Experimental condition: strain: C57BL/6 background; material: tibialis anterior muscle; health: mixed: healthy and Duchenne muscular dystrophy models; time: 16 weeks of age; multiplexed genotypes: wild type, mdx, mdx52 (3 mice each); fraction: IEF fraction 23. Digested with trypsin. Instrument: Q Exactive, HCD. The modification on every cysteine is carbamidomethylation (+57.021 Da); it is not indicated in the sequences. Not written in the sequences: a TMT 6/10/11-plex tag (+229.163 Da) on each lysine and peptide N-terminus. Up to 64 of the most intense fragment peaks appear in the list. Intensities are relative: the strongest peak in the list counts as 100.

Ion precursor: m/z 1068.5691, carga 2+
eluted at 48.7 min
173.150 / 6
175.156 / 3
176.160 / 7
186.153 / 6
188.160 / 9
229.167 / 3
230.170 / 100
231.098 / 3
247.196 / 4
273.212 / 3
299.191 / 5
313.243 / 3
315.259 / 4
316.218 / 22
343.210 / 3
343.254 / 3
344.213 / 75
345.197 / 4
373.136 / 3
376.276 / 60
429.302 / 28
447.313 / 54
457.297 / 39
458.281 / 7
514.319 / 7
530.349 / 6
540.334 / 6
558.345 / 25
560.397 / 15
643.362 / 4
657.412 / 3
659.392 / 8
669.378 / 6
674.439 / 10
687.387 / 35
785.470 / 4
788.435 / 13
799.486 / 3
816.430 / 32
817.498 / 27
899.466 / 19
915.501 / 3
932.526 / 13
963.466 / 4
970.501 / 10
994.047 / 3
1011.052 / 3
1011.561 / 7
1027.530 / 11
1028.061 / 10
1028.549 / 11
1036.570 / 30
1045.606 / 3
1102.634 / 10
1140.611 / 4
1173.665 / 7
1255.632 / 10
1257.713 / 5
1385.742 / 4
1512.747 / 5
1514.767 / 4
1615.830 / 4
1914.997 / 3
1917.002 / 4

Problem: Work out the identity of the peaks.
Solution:
m/z 376.276: y1 +K
m/z 447.313: y2 +A
m/z 560.397: y3 +I
m/z 674.439: y4 +N
m/z 817.498: y5 +E[Methyl]
m/z 932.526: y6 +D
m/z 1045.606: y7 +L
m/z 1102.634: y8 +G
m/z 1173.665: y9 +A
m/z 344.213: b1 +N
m/z 457.297: b2 +L
m/z 558.345: b3 +T
m/z 687.387: b4 +E
m/z 816.430: b5 +E
m/z 963.466: b6 +M[Oxidation]
m/z 657.412: y4-NH3
m/z 799.486: y5-H2O
m/z 915.501: y6-NH3
m/z 1385.742: y11-CH4SO
m/z 1615.830: y13-CH4SO
m/z 540.334: b3-H2O
m/z 669.378: b4-H2O
m/z 899.466: b6-CH4SO
m/z 970.501: b7-CH4SO
m/z 1027.530: b8-CH4SO
m/z 1140.611: b9-CH4SO
m/z 1255.632: b10-CH4SO
m/z 1512.747: b12-CH4SO
m/z 316.218: a1
m/z 429.302: a2
m/z 530.349: a3
m/z 659.392: a4
m/z 788.435: a5
m/z 1036.570: precursor-CH4SO 2+
m/z 231.098: int. TE
m/z 373.136: int. DE[Methyl]N
m/z 230.170: intact tag

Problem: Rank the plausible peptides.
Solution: NLTEEM[Oxidation]AGLDE[Methyl]NIAK
How sure: very likely, 90%

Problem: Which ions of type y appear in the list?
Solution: y1, y2, y3, y4, y5, y6, y7, y8 and y9.